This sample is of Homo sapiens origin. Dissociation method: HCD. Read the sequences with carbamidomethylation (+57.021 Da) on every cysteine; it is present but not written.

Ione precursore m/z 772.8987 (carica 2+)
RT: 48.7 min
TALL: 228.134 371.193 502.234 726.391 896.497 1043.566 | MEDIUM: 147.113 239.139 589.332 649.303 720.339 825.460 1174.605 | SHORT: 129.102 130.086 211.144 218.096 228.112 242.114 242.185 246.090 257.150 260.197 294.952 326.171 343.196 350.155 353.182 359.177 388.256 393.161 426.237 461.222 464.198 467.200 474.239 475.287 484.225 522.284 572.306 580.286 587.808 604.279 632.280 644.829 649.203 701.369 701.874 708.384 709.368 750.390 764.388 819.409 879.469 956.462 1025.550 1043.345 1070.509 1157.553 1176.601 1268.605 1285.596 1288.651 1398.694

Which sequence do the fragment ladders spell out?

The precursor m/z of 772.8987 at charge 2+ translates to a neutral mass of 1543.783 Da.

y ions read from the C-terminal end; the starting point is water plus a proton (19.018):
y1 147.113: +128.095 = K
y2 260.197: +113.084 = L/I
y3 388.256: +128.059 = Q
y4 475.287: +87.031 = S
y5 589.332: +114.045 = N
y6 726.391: +137.059 = H
y7 825.460: +99.069 = V
y8 896.497: +71.037 = A
y9 1043.566: +147.069 = F
y10 1174.605: +131.039 = M
y11 1288.651: +114.046 = N
From the final y ion to the whole peptide (MH+): 256.14 = maybe K + Q; order not shown

With a proton (1.007) as the starting point, the b ladder from the N-terminus reads:
b2 257.150: +256.143 = maybe K + Q; order not shown
b3 371.193: +114.043 = N
b4 502.234: +131.041 = M
b5 649.303: +147.069 = F
b6 720.339: +71.036 = A
b7 819.409: +99.070 = V
b8 956.462: +137.053 = H
b9 1070.509: +114.047 = N
b10 1157.553: +87.044 = S
b11 1285.596: +128.043 = Q
b12 1398.694: +113.098 = L/I
Last b ion to MH+ minus water: 128.09 = K

So far the sequence reads {256.143}NMFAVHNSQLK, with masses in place of the unread parts. Each L may be isoleucine.

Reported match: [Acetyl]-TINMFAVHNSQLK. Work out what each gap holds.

- [Acetyl]-TI: calculated 256.142, observed 256.143
Total: 1543.782 Da calculated, 1543.783 Da from the precursor.

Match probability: 99%
Annotated peaks: 129.102 -> y1-H2O, 130.086 -> y1-NH3, 147.113 -> y1, 218.096 -> internal-NM-CO, 228.134 -> internal-IN, 239.139 -> b2-H2O, 242.185 -> y2-H2O, 246.090 -> internal-NM, 257.150 -> b2, 260.197 -> y2, 343.196 -> a3, 350.155 -> internal-MFA, 353.182 -> b3-H2O, 359.177 -> internal-INM, 371.193 -> b3, 388.256 -> y3, 393.161 -> internal-NMF, 464.198 -> internal-NMFA, 467.200 -> internal-HNSQ, 474.239 -> a4, 475.287 -> y4, 484.225 -> b4-H2O, 502.234 -> b4, 522.284 -> y9 2+, 572.306 -> y5-NH3, 587.808 -> y10 2+, 589.332 -> y5, 632.280 -> b5-NH3, 644.829 -> y11 2+, 649.303 -> b5, 701.369 -> y12 2+, 708.384 -> y6-H2O, 709.368 -> y6-NH3, 720.339 -> b6, 726.391 -> y6, 764.388 -> prec-NH3 2+, 819.409 -> b7, 825.460 -> y7, 879.469 -> y8-NH3, 896.497 -> y8, 956.462 -> b8, 1025.550 -> y9-H2O, 1043.566 -> y9, 1070.509 -> b9, 1157.553 -> b10, 1174.605 -> y10, 1285.596 -> b11, 1288.651 -> y11, 1398.694 -> b12